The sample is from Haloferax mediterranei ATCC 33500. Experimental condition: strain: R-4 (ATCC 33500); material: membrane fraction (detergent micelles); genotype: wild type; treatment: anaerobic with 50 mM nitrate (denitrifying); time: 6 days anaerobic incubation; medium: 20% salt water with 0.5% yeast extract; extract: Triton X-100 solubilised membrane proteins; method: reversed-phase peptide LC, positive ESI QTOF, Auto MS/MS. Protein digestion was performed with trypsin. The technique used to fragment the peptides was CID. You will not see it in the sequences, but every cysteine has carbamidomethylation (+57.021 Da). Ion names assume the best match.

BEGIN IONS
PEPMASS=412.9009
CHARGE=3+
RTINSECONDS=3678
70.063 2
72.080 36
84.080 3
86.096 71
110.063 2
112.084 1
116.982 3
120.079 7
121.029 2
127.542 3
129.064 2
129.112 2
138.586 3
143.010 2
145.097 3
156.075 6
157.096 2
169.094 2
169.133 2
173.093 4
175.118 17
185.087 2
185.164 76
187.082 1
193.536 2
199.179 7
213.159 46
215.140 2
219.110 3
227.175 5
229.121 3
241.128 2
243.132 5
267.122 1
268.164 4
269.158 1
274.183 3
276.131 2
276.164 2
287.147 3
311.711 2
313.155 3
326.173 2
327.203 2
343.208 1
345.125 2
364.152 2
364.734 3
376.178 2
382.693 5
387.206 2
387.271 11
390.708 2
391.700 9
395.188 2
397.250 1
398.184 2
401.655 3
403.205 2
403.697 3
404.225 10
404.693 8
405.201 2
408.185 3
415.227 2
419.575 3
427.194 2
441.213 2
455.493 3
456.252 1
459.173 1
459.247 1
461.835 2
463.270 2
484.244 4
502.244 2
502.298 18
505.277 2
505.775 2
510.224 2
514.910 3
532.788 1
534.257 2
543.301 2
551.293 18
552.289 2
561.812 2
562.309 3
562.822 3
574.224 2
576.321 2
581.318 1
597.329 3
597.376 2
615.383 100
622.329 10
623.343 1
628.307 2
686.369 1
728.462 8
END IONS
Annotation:
| m/z | ion |
|---|---|
| 86.096 | Imm-L/I |
| 175.118 | y1 |
| 199.179 | a2 |
| 227.175 | b2 |
| 505.775 | y7++ |
| 562.309 | y8++ |
| 597.376 | y4-H2O |
| 615.383 | y4 |
| 622.329 | b5 |
Peptide call: LLEEHRQRR
Confidence in the match: uncertain